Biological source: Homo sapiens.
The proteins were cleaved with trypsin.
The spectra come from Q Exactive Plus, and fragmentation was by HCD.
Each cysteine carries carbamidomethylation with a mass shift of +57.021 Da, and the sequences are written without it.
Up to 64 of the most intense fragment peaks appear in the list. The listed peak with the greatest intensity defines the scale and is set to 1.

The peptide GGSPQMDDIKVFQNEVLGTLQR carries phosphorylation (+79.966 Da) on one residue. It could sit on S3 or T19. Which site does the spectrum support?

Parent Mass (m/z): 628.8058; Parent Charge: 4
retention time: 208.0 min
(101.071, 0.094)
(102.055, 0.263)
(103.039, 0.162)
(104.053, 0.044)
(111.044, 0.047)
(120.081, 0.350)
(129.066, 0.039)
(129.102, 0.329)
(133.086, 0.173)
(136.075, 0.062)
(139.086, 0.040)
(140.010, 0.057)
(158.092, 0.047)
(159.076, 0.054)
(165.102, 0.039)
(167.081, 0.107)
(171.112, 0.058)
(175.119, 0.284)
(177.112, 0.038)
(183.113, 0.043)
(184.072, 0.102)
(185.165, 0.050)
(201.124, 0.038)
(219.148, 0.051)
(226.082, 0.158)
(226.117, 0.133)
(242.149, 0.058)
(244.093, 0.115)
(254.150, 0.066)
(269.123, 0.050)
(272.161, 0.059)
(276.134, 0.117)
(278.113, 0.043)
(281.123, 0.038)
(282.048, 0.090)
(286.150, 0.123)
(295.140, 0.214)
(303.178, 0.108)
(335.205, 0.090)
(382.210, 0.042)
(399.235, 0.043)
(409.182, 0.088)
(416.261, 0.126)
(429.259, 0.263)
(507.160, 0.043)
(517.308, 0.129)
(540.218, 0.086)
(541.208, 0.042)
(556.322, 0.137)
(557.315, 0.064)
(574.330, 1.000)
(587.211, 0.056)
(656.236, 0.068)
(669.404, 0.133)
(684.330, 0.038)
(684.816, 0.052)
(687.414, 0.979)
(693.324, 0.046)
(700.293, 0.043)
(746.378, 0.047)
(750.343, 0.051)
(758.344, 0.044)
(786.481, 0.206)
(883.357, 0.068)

Agreement with y5 at 574.330, y6 at 687.414 and y7 at 786.481 is found for S3 but not for T19. The modification is on S3: GGS[+79.9663]PQMDDIKVFQNEVLGTLQR.

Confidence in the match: almost certain
Labelled peaks:
175.119,y1
303.178,y2
416.261,y3
517.308,y4
574.330,y5
687.414,y6
786.481,y7
282.048,b3
507.160,b5
158.092,y1-17
286.150,y2-17
399.235,y3-17
556.322,y5-18
669.404,y6-18
335.205,y6-18^2+
184.072,b3-98
281.123,b4-98
409.182,b5-98
540.218,b6-98
883.357,b9-98
693.324,b13-98^2+
750.343,b14-98^2+
159.076,int. GT
171.112,int. LG
226.082,int. NE-18
226.117,int. PQ
242.149,int. LQ
244.093,int. NE
254.150,int. LGT-18
272.161,int. LGT
276.134,int. FQ
587.211,int. PQMDD
700.293,int. PQMDDI
101.071,immonium Q
102.055,immonium E
104.053,immonium M
120.081,immonium F